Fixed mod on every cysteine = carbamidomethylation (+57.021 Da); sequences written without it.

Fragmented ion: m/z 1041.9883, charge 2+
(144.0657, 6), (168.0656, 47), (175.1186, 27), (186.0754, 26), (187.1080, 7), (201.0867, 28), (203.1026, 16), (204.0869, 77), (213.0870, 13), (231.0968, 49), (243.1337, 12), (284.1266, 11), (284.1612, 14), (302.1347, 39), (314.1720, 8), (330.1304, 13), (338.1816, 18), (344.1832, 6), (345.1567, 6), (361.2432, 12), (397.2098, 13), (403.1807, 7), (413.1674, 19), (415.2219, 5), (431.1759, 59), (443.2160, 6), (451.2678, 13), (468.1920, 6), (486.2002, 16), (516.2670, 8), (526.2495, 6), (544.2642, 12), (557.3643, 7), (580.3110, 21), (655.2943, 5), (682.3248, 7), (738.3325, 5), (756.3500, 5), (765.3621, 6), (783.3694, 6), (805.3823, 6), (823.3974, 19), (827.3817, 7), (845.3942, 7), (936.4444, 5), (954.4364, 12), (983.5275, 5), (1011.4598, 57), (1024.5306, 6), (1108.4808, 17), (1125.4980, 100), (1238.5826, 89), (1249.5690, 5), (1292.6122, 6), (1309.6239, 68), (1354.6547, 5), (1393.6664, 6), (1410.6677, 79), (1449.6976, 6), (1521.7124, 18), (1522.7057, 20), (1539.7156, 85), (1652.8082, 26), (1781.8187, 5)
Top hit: TEAEIETAINGMNEEIYR (99%)
Modifications: none | Molecular formula: C87H139N23O34S | Theoretical neutral mass: 2081.9575 Da | Mass error: +2.2 ppm | From protein: Bleomycin hydrolase (DPMN_015176, A0A9D4ND52) | Protein's organism: Dreissena polymorpha | Observed mass: 2081.962 Da
Peak identities:
(144.0657, 6) "?", (168.0656, 47) "?", (175.1186, 27) "y1", (186.0754, 26) "?", (187.1080, 7) "?", (201.0867, 28) "int EA", (203.1026, 16) "a2", (204.0869, 77) "?", (213.0870, 13) "b2-H2O", (231.0968, 49) "b2", (243.1337, 12) "int EI", (284.1266, 11) "b3-H2O", (284.1612, 14) "?", (302.1347, 39) "b3", (314.1720, 8) "int AEI", (330.1304, 13) "int EAE", (338.1816, 18) "y2", (344.1832, 6) "int IET", (345.1567, 6) "?", (361.2432, 12) "?", (397.2098, 13) "?", (403.1807, 7) "a4", (413.1674, 19) "b4-H2O", (415.2219, 5) "int IETA", (431.1759, 59) "b4", (443.2160, 6) "int EAEI", (451.2678, 13) "y3", (468.1920, 6) "?", (486.2002, 16) "?", (516.2670, 8) "a5", (526.2495, 6) "b5-H2O", (544.2642, 12) "b5", (557.3643, 7) "?", (580.3110, 21) "y4", (655.2943, 5) "b6-H2O", (682.3248, 7) "?", (738.3325, 5) "?", (756.3500, 5) "b7-H2O", (765.3621, 6) "?", (783.3694, 6) "?", (805.3823, 6) "y6-H2O", (823.3974, 19) "y6", (827.3817, 7) "b8-H2O", (845.3942, 7) "b8", (936.4444, 5) "?", (954.4364, 12) "y7", (983.5275, 5) "?", (1011.4598, 57) "y8", (1024.5306, 6) "?", (1108.4808, 17) "y9-NH3", (1125.4980, 100) "y9", (1238.5826, 89) "y10", (1249.5690, 5) "?", (1292.6122, 6) "y11-NH3", (1309.6239, 68) "y11", (1354.6547, 5) "?", (1393.6664, 6) "?", (1410.6677, 79) "y12", (1449.6976, 6) "?", (1521.7124, 18) "y13-H2O", (1522.7057, 20) "y13-NH3", (1539.7156, 85) "y13", (1652.8082, 26) "y14", (1781.8187, 5) "y15"

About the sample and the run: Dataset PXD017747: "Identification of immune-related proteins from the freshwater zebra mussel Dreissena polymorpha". Taxon: Dreissena polymorpha. The proteins were cleaved with trypsin. Acquired on Q Exactive HF.